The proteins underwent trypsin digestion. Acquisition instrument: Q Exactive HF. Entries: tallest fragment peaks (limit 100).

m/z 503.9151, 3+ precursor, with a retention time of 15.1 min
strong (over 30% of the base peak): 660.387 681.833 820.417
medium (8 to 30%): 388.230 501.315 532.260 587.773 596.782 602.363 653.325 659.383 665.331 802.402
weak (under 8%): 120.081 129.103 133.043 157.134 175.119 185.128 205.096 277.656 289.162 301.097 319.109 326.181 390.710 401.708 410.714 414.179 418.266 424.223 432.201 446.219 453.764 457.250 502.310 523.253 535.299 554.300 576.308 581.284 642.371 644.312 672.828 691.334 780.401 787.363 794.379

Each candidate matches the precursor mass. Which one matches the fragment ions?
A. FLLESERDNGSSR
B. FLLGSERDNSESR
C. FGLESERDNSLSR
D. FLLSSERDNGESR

The peptide is FGLESERDNSLSR (C). The matched b and y ions number 3 for A, 3 for B, 9 for C and 2 for D.

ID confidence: 0.99
Explained peaks:
- y1 +R, 175.119
- y5, 576.308
- y6 +D, 691.334
- y7++ +R, 424.223
- y9++ +SE, 532.260
- y10++ +E, 596.782
- y11++ +L, 653.325
- y12++ +G, 681.833
- b2 +FG, 205.096
- y9-H2O++, 523.253
- y10-H2O++, 587.773
- y11-H2O++, 644.312
- y12-H2O++, 672.828
- F immonium, 120.081